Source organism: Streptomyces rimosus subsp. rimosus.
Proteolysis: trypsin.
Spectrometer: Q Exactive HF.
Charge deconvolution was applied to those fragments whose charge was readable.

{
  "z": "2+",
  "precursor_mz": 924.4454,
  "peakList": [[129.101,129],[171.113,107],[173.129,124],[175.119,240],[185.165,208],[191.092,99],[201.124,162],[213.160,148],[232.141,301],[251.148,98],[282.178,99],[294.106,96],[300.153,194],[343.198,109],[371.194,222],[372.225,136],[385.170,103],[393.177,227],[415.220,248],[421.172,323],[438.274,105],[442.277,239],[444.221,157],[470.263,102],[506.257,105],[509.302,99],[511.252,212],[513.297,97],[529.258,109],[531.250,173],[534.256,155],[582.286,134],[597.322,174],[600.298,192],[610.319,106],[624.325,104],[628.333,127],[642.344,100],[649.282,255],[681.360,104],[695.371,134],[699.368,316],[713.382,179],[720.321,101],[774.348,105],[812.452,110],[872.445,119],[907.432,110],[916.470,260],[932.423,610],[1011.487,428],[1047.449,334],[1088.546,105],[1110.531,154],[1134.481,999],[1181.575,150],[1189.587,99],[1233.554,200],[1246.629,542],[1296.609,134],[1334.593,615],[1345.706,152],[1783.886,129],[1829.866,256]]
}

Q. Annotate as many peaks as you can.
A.
175.119,y1
185.165,a2
213.160,b2
232.141,y2
282.178,b3-H2O
415.220,b4
444.221,y4
531.250,y5
597.322,b6-H2O
774.348,y7
916.470,b9
932.423,y9
1047.449,y10
1134.481,y11
1233.554,y12
1334.593,y13

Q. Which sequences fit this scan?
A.
#1 VLSDVTVSN(+0.98)GTGWSPDGR: 99%